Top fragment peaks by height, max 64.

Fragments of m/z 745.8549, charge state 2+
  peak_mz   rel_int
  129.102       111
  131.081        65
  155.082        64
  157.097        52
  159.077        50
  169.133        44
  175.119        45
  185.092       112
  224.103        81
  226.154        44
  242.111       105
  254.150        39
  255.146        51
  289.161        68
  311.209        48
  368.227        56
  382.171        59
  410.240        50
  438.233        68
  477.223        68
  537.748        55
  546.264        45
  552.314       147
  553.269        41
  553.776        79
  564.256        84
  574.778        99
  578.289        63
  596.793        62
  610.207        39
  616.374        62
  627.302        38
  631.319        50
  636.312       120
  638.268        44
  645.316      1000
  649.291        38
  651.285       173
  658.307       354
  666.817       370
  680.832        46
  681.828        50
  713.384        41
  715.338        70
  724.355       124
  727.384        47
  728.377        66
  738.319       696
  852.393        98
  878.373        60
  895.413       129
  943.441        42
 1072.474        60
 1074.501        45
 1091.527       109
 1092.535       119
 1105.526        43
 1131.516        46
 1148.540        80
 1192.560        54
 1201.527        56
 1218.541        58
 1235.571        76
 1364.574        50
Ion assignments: 175.119 y1+ +R; 289.161 y3+ +GG; 477.223 y5+ +GM; 564.256 y6+ +S; 651.285 y7+ +S; 738.319 y8+ +S; 895.413 y9+ +R(+0.98); 1091.527 y11+ +PV; 546.264 y11++; 1148.540 y12+ +G; 574.778 y12++; 1235.571 y13+ +S; 666.817 y14++ +P; 159.077 b2+ +SA; 878.373 y9-NH3+; 1074.501 y11-NH3+; 537.748 y11-NH3++; 1131.516 y12-NH3+; 1218.541 y13-NH3+; 658.307 y14-NH3++; 382.171 b5-H2O+; 578.289 b7-H2O+; 131.081 a2+; 155.082 int GP; 157.097 int PS-CO; 185.092 int PS; 224.103 int PSG-H2O; 242.111 int PSG; 254.150 int GPV; 438.233 int PSGPV; 1092.535 y11+ isotope
Putative IDs:
* SAPSGPVR(+0.98)SSSGMGGR | high
Modified residues: citrullination on R8
Explained intensity: 54%
Source protein: RNA-binding motif protein, X chromosome (RBMX, P38159)
Organism: Homo sapiens
Order not fixed by the main ion series: S1-A2, P6-V7, G12-M13

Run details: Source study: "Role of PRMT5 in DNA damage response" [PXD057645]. The sample derives from Homo sapiens. Cleavage enzyme: trypsin. MS/MS on Orbitrap Exploris 240, fragmentation by HCD.